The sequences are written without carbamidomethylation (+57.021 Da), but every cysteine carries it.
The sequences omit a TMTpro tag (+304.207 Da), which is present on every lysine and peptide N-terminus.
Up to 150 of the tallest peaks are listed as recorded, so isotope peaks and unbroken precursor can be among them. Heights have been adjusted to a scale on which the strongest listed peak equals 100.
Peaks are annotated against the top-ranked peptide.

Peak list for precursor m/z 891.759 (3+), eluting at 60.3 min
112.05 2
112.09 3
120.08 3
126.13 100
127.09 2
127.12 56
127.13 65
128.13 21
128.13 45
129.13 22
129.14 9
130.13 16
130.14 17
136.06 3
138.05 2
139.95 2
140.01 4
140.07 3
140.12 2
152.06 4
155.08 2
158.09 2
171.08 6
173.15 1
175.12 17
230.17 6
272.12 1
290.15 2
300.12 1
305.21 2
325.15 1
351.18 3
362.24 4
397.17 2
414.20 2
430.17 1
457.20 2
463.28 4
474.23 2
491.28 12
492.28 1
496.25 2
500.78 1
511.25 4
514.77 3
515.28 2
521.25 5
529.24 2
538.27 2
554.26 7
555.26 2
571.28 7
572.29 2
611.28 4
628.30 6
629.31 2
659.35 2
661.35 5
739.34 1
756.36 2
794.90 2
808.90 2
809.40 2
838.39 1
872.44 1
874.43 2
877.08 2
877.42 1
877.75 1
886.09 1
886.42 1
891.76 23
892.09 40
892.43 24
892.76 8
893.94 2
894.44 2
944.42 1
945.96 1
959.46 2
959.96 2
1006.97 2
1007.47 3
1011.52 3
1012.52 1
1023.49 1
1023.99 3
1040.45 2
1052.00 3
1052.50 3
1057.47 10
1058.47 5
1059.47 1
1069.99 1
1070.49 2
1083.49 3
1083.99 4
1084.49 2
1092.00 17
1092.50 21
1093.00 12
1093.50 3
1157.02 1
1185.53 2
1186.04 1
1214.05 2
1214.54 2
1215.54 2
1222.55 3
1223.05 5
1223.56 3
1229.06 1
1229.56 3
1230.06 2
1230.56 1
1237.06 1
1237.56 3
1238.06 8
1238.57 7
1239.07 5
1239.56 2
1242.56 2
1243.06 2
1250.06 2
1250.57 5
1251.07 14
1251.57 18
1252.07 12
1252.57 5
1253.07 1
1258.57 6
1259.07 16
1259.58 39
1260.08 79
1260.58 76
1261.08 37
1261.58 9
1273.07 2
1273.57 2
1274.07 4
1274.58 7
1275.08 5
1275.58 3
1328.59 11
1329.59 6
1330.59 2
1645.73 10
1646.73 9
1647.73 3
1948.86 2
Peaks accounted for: 126.13 is reporter ion, 127.13 is reporter ion, 127.12 is reporter ion, 128.13 is reporter ion, 892.09 is precursor^3 M+1, 892.43 is precursor^3 M+2, 891.76 is precursor^3, 129.13 is reporter ion, 1092.50 is y(22)^2 M+1, 128.13 is reporter ion, 130.14 is reporter ion, 175.12 is y(1), 1092.00 is y(22)^2, 130.13 is reporter ion, 491.28 is b(2), 1093.00 is y(22)^2 M+2, 1328.59 is y(13), 1057.47 is y(10), 1645.73 is y(16), 1646.73 is y(16) M+1, 129.14 is reporter ion, 892.76 is precursor^3 M+3, 554.26 is y(5)-NH3, 571.28 is y(5), 1329.59 is y(13) M+1, 628.30 is y(6), 1058.47 is y(10) M+1, 661.35 is b(4), 611.28 is y(6)-NH3, 1083.99 is y(22)-NH3^2 M+1, 463.28 is a(2), 362.24 is b(1), 1093.50 is y(22)^2 M+3, 1083.49 is y(22)-NH3^2, 1647.73 is y(16) M+2, 1052.50 is b(19)^2 M+1, 112.09 is imm(R-NH3), 514.77 is b(8)^2, 1052.00 is b(19)^2, 1011.52 is b(8)-NH3, 1023.99 is b(18)^2 M+1, 1007.47 is y(20)^2 M+1, 120.08 is imm(F), 457.20 is y(4)-NH3, 893.94 is b(16)^2, 894.44 is b(16)^2 M+1, 756.36 is y(7), 1330.59 is y(13) M+2, 808.90 is b(14)^2, 809.40 is b(14)^2 M+1, 397.17 is internal-EP[Oxidation]GP, 959.46 is b(17)^2, 538.27 is internal-P[Oxidation]GPGGR, 1006.97 is y(20)^2, 629.31 is y(6) M+1, 474.23 is y(4), 1215.54 is y(12), 1040.45 is y(10)-NH3, 158.09 is y(1)-NH3, 515.28 is b(8)^2 M+1, 1084.49 is y(22)-NH3^2 M+2, 572.29 is y(5) M+1, 529.24 is y(10)^2, 305.21 is cleaved tag, 959.96 is b(17)^2 M+1, 555.26 is y(5)-NH3 M+1, 1023.49 is b(18)^2, 492.28 is b(2) M+1, 886.09 is precursor-NH3^3, 272.12 is internal-P[Oxidation]GT, 325.15 is internal-P[Oxidation]GPG, 944.42 is y(9), 739.34 is y(7)-NH3, 1059.47 is y(10) M+2, 300.12 is internal-EP[Oxidation]G, 1012.52 is b(8)-NH3 M+1, 872.44 is b(7), 886.42 is precursor-NH3^3 M+1, 430.17 is internal-P[Oxidation]GMQ
What it could be:
1. GEP[Oxidation]GPGGRP[Oxidation]GFP[Oxidation]GTP[Oxidation]GMQGPP[Oxidation]GER (prob. 0.75)
Neutral mass: 2672.255 Da

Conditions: The sample material stems from Homo sapiens. Protein cleavage by trypsin. Setup: Orbitrap Exploris 480, HCD.